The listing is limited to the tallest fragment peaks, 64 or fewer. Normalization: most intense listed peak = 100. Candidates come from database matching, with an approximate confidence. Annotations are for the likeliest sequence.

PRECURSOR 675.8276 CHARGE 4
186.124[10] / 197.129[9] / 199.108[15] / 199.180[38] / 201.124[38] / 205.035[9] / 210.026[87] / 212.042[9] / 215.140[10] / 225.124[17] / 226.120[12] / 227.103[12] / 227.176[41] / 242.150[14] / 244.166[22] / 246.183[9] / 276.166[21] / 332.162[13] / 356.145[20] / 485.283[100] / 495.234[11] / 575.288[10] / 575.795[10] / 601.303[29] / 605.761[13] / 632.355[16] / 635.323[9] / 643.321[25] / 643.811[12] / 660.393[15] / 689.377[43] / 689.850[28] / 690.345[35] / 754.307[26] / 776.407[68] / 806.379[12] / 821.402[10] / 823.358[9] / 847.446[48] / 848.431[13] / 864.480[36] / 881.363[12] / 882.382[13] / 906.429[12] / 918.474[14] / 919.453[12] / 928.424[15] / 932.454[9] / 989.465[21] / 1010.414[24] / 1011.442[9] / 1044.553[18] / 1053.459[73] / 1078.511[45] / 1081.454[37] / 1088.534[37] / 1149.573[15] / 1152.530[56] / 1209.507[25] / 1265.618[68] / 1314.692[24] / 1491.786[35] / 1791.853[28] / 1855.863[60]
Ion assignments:
276.166	y2
754.307	y6
882.382	y7
1053.459	y9
1152.530	y10
1265.618	y11
689.850	y12++
1491.786	y13
201.124	b2
881.363	b8
1010.414	b9
1081.454	b10
1209.507	b11
989.465	y9-CH4SO
1088.534	y10-CH4SO
1314.692	y12-CH4SO
Interpretation: TVNEHANDEAQLLLVGNKSDM[Oxidation]ETR
Reliability: very strong
Modified residues: oxidation on M21
Formula: C110H182N34O43S
Monoisotopic mass: 2699.2821 Da
Error: -0.3 ppm
Share of listed intensity explained: 33%
Bond coverage: 12 of 23
Protein match: Ras-related protein SEC4 (SEC4, P07560)
Organism: Saccharomyces cerevisiae
Neutral mass: 2699.281 Da

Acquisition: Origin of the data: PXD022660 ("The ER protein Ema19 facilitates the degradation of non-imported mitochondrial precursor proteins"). Species listed for the study: Chlamydomonas reinhardtii and Saccharomyces cerevisiae. Recorded for this sample: material: cell lysate; medium: full medium with 2% glucose; extract: GFP-Trap co-immunoprecipitation, on-bead tryptic digest. Proteolytic enzyme: trypsin. For these measurements the instrument was Q Exactive HF. Fragment peaks have been charge-reduced to 1+ wherever their charge could be determined.